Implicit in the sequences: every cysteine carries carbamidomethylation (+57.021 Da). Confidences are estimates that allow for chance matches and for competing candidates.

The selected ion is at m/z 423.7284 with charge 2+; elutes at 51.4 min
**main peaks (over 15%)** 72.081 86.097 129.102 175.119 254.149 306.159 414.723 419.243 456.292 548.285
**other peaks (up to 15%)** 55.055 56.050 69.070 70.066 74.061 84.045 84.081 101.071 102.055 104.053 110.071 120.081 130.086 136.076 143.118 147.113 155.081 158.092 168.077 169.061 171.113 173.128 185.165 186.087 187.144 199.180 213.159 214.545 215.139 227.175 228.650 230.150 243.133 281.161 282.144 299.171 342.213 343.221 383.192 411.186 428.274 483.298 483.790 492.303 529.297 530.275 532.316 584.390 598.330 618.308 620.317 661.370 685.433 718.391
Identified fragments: 175.119 = y1; 306.159 = y2; 419.243 = y3; 548.285 = y4; 661.370 = y5; 718.391 = y6; 186.087 = b2; 299.171 = b3; 530.275 = y4-18; 168.077 = b2-18; 169.061 = b2-17; 281.161 = b3-18; 282.144 = b3-17; 411.186 = b4-17; 101.071 = a1; 158.092 = a2; 414.723 = p-18^2+; 143.118 = int(GI-28); 171.113 = int(GI); 215.139 = int(IE-28); 243.133 = int(IE); 84.045 = immonium E-18; 86.097 = immonium L/I; 102.055 = immonium E; 104.053 = immonium M
Likeliest peptide: QGIELMR
Probability correct: 99%
Could also be: none close
Modifications: none | Calculated mass: 845.4429 Da | Error: -0.8 ppm | Bonds covered: 6 of 6 | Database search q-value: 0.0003 | Protein: Lactamase (CNAG_03232, J9VQE1) | Position in protein: 272-278

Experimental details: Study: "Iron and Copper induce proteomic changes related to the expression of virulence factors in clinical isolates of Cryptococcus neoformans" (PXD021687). Biological source: Cryptococcus neoformans VNI. Sample details: strain: clinical isolate 2807 (VNI); material: cytoplasmic protein extract of yeast cells; medium: minimal medium. Protease used: trypsin. For these measurements the instrument was Q Exactive HF.